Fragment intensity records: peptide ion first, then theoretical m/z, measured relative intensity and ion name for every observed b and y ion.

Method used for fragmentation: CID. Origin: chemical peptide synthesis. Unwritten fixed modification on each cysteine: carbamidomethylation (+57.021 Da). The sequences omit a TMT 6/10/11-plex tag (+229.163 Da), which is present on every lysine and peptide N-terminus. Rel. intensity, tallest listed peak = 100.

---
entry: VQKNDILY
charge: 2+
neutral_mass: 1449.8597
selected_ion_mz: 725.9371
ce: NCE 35
mass: [329.239, 457.297, 464.803, 522.316, 578.858, 635.400, 994.577, 1122.636]
I: [3, 1, 2, 100, 37, 51, 2, 3]
ion: ["b1", "b2", "b4++", "b5++", "b6++", "b7++", "y6", "y7"]

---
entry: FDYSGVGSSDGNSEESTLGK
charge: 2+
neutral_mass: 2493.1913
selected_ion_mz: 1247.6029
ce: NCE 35
mass: [376.276, 377.239, 433.297, 492.266, 546.381, 647.429, 655.329, 734.461, 742.361, 770.370, 799.382, 848.415, 863.504, 898.451, 955.472, 992.546, 1042.504, 1079.578, 1129.536, 1193.621, 1250.643, 1301.585, 1365.670, 1415.628, 1452.702, 1502.660, 1539.734, 1596.755, 1631.702, 1695.823, 1752.845, 1760.745, 1839.877, 1847.777, 1948.825]
I: [7, 9, 34, 100, 18, 16, 29, 46, 39, 1, 71, 1, 27, 76, 35, 14, 25, 27, 13, 9, 24, 6, 16, 16, 22, 7, 15, 62, 16, 10, 17, 19, 16, 5, 4]
ion: ["y1", "b1", "y2", "b2", "y3", "y4", "b3", "y5", "b4", "y13++", "b5", "y15++", "y6", "b6", "b7", "y7", "b8", "y8", "b9", "y9", "y10", "b11", "y11", "b12", "y12", "b13", "y13", "y14", "b14", "y15", "y16", "b15", "y17", "b16", "b17"]

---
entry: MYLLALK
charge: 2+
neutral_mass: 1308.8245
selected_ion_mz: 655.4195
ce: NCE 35
mass: [361.211, 376.276, 489.360, 524.274, 560.397, 637.358, 673.481, 750.442, 786.565, 821.479, 934.563, 949.628]
I: [55, 64, 62, 84, 100, 71, 89, 79, 58, 72, 33, 72]
ion: ["b1", "y1", "y2", "b2", "y3", "b3", "y4", "b4", "y5", "b5", "b6", "y6"]

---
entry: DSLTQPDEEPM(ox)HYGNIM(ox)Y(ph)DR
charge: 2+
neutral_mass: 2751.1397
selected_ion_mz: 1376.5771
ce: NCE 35
mass: [432.229, 533.176, 545.313, 646.361, 680.211, 774.419, 793.295, 871.472, 883.831, 907.338, 923.412, 941.345, 964.359, 986.499, 1053.900, 1104.424, 1110.493, 1115.542, 1127.423, 1160.966, 1204.482, 1244.584, 1264.482, 1289.521, 1341.637, 1411.517, 1488.673, 1508.570, 1625.731, 1637.612, 1766.655, 1788.795, 1845.816, 1881.682, 1959.859, 1978.735]
I: [5, 3, 9, 14, 3, 55, 3, 2, 3, 2, 2, 1, 11, 95, 1, 3, 4, 28, 11, 2, 36, 57, 100, 8, 5, 5, 4, 31, 7, 4, 18, 8, 3, 9, 4, 19]
ion: ["b2", "y3", "b3", "b4", "y4", "b5", "y5", "b6", "y13++", "y6", "b14++", "y14++", "y7", "b7", "y16++", "y17++", "b17++", "b8", "y8", "y18++", "y19++", "b9", "y9", "b19++", "b10", "y10", "b11", "y11", "b12", "y12", "y13", "b13", "b14", "y14", "b15", "y15"]

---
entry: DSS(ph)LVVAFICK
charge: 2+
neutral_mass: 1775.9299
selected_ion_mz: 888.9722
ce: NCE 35
mass: [345.197, 376.276, 432.229, 483.786, 536.306, 599.228, 649.390, 673.361, 712.312, 716.877, 796.459, 811.380, 867.496, 910.448, 966.564, 981.486, 1065.633, 1128.554, 1178.717, 1241.638, 1345.715, 1401.669, 1432.747]
I: [19, 20, 10, 2, 44, 2, 39, 2, 4, 2, 56, 65, 100, 41, 96, 25, 37, 16, 57, 15, 4, 3, 11]
ion: ["b1", "y1", "b2", "y6++", "y2", "b3", "y3", "y9++", "b4", "y10++", "y4", "b5", "y5", "b6", "y6", "b7", "y7", "b8", "y8", "b9", "y9", "b10", "y10"]